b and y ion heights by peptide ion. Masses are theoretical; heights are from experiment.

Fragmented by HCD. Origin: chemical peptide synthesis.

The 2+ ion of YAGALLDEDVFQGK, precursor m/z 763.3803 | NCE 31
147.1128[33] <y_1>, 204.1343[27] <y_2>, 235.1077[53] <b_2>, 292.1292[86] <b_3>, 332.1928[34] <y_3>, 363.1663[39] <b_4>,
476.2504[8] <b_5>, 479.2613[68] <y_4>, 578.3297[17] <y_5>, 693.3566[11] <y_6>, 822.3992[43] <y_7>, 937.4261[90] <y_8>,
1050.5103[100] <y_9>, 1163.5942[55] <y_10>, 1291.6528[32] <y_12>

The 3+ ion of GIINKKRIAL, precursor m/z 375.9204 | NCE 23
132.1019[2] <y_1>, 171.1128[5] <b_2>, 203.1390[1] <y_2>, 284.1969[1] <b_3>, 364.7607[2] <y_6 2+>, 405.7690[1] <b_7 2+>,
421.7822[12] <y_7 2+>, 462.3111[1] <b_8 2+>, 472.3242[1] <y_4>, 478.3242[100] <y_8 2+>, 497.8297[2] <b_9 2+>, 534.8662[2] <y_9 2+>,
600.4191[3] <y_5>, 728.5141[2] <y_6>, 842.5571[1] <y_7>

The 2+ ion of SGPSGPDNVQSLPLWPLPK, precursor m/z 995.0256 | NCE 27
147.1128[2] <y_1>, 242.1135[4] <b_3>, 244.1656[61] <y_2>, 329.1456[5] <b_4>, 357.2496[5] <y_3>, 386.1670[8] <b_5>,
454.3024[97] <y_4>, 483.2198[4] <b_6>, 598.2467[10] <b_7>, 640.3817[23] <y_5>, 712.2897[6] <b_8>, 753.4658[3] <y_6>,
802.4457[17] <y_14 2+>, 811.3581[22] <b_9>, 830.9565[17] <y_15 2+>, 850.5186[100] <y_7>, 922.9989[50] <y_17 2+>, 939.4166[9] <b_10>,
951.5096[6] <y_18 2+>, 963.6026[14] <y_8>, 1026.4487[4] <b_11>, 1050.6346[31] <y_9>, 1139.5327[20] <b_12>, 1178.6932[42] <y_10>,
1277.7616[14] <y_11>, 1349.6696[8] <b_14>, 1391.8046[9] <y_12>, 1506.8315[3] <y_13>, 1535.7489[12] <b_15>, 1603.8843[11] <y_14>,
1660.9058[6] <y_15>, 1745.8857[4] <b_17>, 1747.9377[5] <y_16>

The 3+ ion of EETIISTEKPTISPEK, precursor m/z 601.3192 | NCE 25
147.1128[7] <y_1>, 187.1077[2] <y_3 2+>, 259.0925[9] <b_2>, 360.1401[3] <b_3>, 373.2082[6] <y_3>, 386.2160[4] <y_7 2+>,
450.2635[3] <y_8 2+>, 460.2402[4] <y_4>, 514.7848[3] <y_9 2+>, 565.3086[17] <y_10 2+>, 608.8246[86] <y_11 2+>, 665.3666[100] <y_12 2+>,
715.3747[4] <b_13 2+>, 721.9087[17] <y_13 2+>, 771.4247[12] <y_7>, 772.4325[34] <y_14 2+>, 1216.6420[3] <y_11>

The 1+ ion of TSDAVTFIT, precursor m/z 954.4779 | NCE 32
189.0870[10] <b_2>, 233.1496[21] <y_2>, 304.1139[59] <b_3>, 375.1510[100] <b_4>, 474.2195[43] <b_5>, 481.2657[5] <y_4>,
575.2672[25] <b_6>, 722.3356[15] <b_7>, 835.4196[5] <b_8>

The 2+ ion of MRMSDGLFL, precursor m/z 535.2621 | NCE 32
132.1019[21] <y_1>, 279.1703[32] <y_2>, 288.1489[2] <b_2>, 506.2214[2] <b_4>, 621.2484[17] <b_5>, 678.2698[32] <b_6>,
791.3539[100] <b_7>, 938.4222[27] <b_8>

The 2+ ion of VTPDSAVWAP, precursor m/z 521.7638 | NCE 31
116.0706[100] <y_1>, 187.1077[25] <y_2>, 201.1234[26] <b_2>, 571.2722[2] <b_6>, 670.3406[7] <b_7>, 842.4043[9] <y_8>,
856.4199[3] <b_8>, 927.4570[7] <b_9>